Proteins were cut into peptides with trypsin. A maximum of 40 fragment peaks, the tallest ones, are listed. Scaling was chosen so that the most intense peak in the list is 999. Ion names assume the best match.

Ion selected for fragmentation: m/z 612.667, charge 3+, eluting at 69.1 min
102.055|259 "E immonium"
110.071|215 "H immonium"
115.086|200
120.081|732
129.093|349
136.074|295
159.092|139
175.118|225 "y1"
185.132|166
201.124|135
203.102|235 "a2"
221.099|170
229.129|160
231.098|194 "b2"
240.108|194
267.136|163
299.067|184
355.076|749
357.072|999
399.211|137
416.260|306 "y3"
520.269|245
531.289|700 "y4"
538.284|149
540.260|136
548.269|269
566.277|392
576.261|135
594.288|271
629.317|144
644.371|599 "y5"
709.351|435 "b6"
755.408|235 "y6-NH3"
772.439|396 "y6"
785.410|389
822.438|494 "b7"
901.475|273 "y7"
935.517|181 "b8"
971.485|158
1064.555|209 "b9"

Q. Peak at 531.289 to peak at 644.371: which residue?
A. The gap amounts to 113.082; the matching residue is leucine or isoleucine (L/I) at residue mass 113.084.

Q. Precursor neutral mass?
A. 1834.979 Da. Working: subtract the proton mass 1.00728 from the m/z, then multiply by 3.

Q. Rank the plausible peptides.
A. TELVHEILEQLDLQR, probability 0.99

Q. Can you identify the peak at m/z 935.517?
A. For m/z 935.517, the assignment is b8: the first 8 residues (TELVHEIL), charge 1+.

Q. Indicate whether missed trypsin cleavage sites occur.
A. None.

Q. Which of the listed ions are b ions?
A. b2, b6, b7, b8 and b9.